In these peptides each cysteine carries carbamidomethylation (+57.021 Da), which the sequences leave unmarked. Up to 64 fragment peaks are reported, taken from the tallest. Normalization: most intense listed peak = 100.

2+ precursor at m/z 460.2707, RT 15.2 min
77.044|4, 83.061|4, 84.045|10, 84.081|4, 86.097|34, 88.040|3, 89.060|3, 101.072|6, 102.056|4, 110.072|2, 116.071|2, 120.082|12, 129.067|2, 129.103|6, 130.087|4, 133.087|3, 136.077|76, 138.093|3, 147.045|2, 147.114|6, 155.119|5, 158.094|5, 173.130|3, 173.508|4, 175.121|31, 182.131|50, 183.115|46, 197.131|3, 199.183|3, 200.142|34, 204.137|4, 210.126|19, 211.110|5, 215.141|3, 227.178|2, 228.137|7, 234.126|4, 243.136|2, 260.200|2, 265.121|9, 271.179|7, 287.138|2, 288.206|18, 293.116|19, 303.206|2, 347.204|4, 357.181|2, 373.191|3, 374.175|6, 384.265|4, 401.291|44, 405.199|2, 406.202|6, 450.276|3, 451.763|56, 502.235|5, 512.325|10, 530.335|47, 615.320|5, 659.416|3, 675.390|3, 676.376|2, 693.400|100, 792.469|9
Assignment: LNEIFVGK (confidence 99%)
Modified residues: none; Bond coverage: 6 of 7; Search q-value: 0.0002; Taxon: Saccharomyces cerevisiae; Precursor neutral mass: 918.527 Da; Order taken from the database: L1-N2
Peak assignments:
  84.045 immonium E-H2O
  84.081 immonium K-NH3
  86.097 immonium L/I
  102.056 immonium E
  120.082 immonium F
  129.103 y(1)-H2O
  130.087 y(1)-NH3
  147.114 y(1)
  200.142 a(2)
  204.137 y(2)
  210.126 b(2)-H2O
  211.110 b(2)-NH3
  228.137 b(2)
  303.206 y(3)
  357.181 b(3)
  450.276 y(4)

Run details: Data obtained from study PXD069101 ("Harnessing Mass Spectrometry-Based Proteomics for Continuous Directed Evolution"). Sample from Saccharomyces cerevisiae. Conditions of this sample: method: nano C18 LC, Orbitrap Fusion DDA, label-free. Digested with trypsin. Note that fragmentation was by HCD.